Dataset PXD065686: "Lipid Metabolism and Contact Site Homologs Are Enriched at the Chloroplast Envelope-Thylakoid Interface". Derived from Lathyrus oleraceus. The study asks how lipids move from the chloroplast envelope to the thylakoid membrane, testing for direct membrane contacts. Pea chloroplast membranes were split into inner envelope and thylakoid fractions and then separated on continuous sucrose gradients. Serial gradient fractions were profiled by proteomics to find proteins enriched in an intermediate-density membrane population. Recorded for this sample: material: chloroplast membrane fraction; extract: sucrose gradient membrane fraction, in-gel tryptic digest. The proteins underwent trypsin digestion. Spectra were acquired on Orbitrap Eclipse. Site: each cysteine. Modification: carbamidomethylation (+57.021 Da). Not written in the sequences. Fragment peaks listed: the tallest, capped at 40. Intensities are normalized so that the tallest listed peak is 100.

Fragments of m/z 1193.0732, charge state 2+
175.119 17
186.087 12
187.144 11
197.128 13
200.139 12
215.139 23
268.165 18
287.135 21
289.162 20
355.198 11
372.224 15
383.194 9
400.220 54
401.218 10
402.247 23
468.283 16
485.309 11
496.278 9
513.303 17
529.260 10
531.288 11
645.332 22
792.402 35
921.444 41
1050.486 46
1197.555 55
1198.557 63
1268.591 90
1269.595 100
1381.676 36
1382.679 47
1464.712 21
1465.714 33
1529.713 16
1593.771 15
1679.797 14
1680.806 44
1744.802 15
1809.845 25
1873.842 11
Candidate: ITANIESQM[+15.9949]IAFEEFNELNR
Assignment confidence: 0.99
Alternatives: n/a
Chemical formula: C103H161N27O36S
Error: +0.0 ppm
Intensity explained: 83%
Bond coverage: 14 of 19
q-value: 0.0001
Organism: Pisum sativum
Precursor neutral mass: 2384.132 Da
Stretches of unproven order: I1-T2, A3-N4, E6-M9
Interpreted peaks:
175.119 17 y1+
186.087 12 AN internal
187.144 11 a2+
197.128 13 b2-H2O+
200.139 12 unassigned
215.139 23 b2+
268.165 18 b3-H2O+
287.135 21 TAN internal
289.162 20 y2+
355.198 11 unassigned
372.224 15 a4+
383.194 9 b4-NH3+
400.220 54 b4+
401.218 10 unassigned
402.247 23 y3+
468.283 16 unassigned
485.309 11 a5+
496.278 9 b5-NH3+
513.303 17 b5+
529.260 10 unassigned
531.288 11 y4+
645.332 22 y5+
792.402 35 y6+
921.444 41 y7+
1050.486 46 y8+
1197.555 55 y9+
1198.557 63 y9+ isotope
1268.591 90 y10+
1269.595 100 y10+ isotope
1381.676 36 y11+
1382.679 47 y11+ isotope
1464.712 21 b13+
1465.714 33 b13+ isotope
1529.713 16 unassigned
1593.771 15 unassigned
1679.797 14 y14-CH4SO+
1680.806 44 unassigned
1744.802 15 unassigned
1809.845 25 unassigned
1873.842 11 unassigned